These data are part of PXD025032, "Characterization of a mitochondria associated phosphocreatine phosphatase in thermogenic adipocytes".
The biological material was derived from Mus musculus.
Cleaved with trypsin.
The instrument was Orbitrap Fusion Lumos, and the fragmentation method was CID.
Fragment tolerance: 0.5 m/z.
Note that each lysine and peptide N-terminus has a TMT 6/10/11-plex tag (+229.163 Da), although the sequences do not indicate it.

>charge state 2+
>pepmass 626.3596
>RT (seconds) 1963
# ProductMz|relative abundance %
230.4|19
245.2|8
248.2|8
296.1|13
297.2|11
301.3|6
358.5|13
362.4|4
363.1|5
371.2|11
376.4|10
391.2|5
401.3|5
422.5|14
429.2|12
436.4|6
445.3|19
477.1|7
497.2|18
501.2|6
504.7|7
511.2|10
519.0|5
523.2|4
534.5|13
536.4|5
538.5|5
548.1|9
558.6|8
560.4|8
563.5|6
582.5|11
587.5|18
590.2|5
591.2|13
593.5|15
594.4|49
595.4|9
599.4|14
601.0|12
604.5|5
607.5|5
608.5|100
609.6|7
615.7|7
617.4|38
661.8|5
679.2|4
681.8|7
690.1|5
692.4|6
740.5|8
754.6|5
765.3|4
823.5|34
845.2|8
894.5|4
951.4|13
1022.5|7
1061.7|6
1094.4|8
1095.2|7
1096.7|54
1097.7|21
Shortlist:
1. AGAMTSQK (prob. 0.99)
PTMs: only the fixed ones
Calculated mass: 1250.7059 Da
Mass error: -1.0 ppm
Matched intensity: 20%
Bonds covered: 6 of 7
Neutral mass: 1250.705 Da
Order taken from the database: S6-Q7
Ion assignments: 301.3 -> b1, 358.5 -> b2 or y1-H2O, 376.4 -> y1, 401.3 -> a3, 429.2 -> b3, 560.4 -> b4, 591.2 -> y3, 617.4 -> p-H2O++, 692.4 -> y4, 823.5 -> y5, 894.5 -> y6, 951.4 -> y7